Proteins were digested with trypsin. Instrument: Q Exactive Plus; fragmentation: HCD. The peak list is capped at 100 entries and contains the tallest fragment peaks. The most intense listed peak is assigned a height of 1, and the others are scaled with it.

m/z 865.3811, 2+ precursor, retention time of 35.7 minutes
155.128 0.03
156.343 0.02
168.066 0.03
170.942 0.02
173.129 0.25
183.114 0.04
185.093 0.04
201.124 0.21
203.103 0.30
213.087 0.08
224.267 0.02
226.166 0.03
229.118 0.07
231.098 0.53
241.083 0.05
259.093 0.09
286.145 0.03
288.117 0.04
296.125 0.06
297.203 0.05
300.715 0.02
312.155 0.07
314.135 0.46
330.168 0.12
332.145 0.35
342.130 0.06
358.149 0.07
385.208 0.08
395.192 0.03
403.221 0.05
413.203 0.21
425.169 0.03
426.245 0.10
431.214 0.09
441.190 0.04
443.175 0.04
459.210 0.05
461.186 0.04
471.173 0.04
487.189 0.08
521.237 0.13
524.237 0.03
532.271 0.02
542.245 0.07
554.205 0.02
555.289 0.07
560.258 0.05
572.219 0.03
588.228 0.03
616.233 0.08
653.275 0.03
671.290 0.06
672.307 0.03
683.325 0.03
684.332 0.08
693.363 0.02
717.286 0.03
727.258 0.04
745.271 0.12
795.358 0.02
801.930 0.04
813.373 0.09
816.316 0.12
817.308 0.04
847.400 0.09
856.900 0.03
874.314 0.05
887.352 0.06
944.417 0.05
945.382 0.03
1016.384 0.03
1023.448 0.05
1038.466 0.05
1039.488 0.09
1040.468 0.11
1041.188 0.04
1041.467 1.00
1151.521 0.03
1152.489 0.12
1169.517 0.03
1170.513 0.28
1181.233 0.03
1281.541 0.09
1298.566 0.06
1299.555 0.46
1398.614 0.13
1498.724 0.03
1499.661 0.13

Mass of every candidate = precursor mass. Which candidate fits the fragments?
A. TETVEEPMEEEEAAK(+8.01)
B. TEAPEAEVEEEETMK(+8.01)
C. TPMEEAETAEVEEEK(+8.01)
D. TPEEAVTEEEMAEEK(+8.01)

Best fit: A

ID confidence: very high, 99%
Fragment ions: 155.13 [y1] | 173.13 [int(TV-CO)] | 183.11 [int(TV-H2O)] | 201.12 [int(TV)] | 203.10 [a2] | 213.09 [b2-H2O] | 226.17 [y2] | 229.12 [int(VE)] | 231.10 [b2] | 241.08 [int(EE-H2O)] | 259.09 [int(EE)] | 297.20 [y3] | 312.16 [int(ETV-H2O)] | 314.14 [b3-H2O] | 330.17 [int(ETV)] | 332.15 [b3] | 403.22 [a4] | 413.20 [b4-H2O] | 426.25 [y4] | 431.21 [b4] | 459.21 [int(ETVE)] | 487.19 [int(EEPM)] | 521.24 [y9²⁺] | 542.25 [b5-H2O] | 555.29 [y5] | 560.26 [b5] | 616.23 [int(PMEEE)] | 671.29 [b6-H2O] | 684.33 [y6] | 745.27 [int(PMEEEE)] | 795.36 [y7-H2O] | 813.37 [y7] | 944.42 [y8] | 1023.45 [y9-H2O] | 1041.47 [y9] | 1152.49 [y10-H2O] | 1170.51 [y10] | 1281.54 [y11-H2O] | 1299.56 [y11] | 1398.61 [y12] | 1499.66 [y13]